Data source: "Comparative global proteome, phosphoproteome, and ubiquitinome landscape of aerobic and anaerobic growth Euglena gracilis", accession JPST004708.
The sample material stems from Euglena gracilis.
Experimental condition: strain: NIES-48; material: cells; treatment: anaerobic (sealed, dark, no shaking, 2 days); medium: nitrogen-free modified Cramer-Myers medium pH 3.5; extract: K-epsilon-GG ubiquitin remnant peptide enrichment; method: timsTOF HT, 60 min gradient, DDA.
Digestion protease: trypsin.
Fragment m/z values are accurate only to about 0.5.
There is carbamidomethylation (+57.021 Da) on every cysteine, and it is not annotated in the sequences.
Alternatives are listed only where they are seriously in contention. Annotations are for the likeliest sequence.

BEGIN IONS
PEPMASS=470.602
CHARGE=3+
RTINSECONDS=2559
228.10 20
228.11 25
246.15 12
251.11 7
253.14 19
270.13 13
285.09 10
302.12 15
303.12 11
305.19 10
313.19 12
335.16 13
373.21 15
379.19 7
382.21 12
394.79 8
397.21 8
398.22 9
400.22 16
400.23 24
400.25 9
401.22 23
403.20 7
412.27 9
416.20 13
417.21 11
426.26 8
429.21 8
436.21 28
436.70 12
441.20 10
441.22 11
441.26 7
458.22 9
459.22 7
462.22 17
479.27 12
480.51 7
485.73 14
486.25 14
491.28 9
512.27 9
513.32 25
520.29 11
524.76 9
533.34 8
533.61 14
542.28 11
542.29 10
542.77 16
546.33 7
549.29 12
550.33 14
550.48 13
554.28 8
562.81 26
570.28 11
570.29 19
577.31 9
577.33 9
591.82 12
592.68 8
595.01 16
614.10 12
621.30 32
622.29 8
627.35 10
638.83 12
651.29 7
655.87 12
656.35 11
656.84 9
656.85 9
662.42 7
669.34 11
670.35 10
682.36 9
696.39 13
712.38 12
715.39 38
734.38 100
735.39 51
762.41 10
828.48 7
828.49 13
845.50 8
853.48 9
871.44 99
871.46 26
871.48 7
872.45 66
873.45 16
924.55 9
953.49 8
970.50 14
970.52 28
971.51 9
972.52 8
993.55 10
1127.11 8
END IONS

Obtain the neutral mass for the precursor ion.
Subtract 1.00728 from the m/z and multiply the result by 3: 1408.784 Da.

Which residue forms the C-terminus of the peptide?
The residue is tryptophan (W).

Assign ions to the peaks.
y2 = 302.12 | y3 = 458.22 | y4 = 621.30 | y5 = 734.38 | y6 = 871.44 | y6^2+ = 436.21 | y7 = 970.52 | y7^2+ = 485.73 | y8^2+ = 542.28 | y9^2+ = 591.82 | y10^2+ = 627.35 | y11^2+ = 655.87 | b3 = 228.11 | b6^2+ = 270.13 | y3-NH3 = 441.22 | y7-NH3 = 953.49 | y4 isotope = 622.29 | y5 isotope = 735.39 | y7 isotope = 971.51

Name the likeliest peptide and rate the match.
VGAVLVHLYRPW
Assignment confidence: 99%

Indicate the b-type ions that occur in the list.
b3 and b6.

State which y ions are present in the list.
y2, y3, y4, y5, y6, y7, y8, y9, y10 and y11.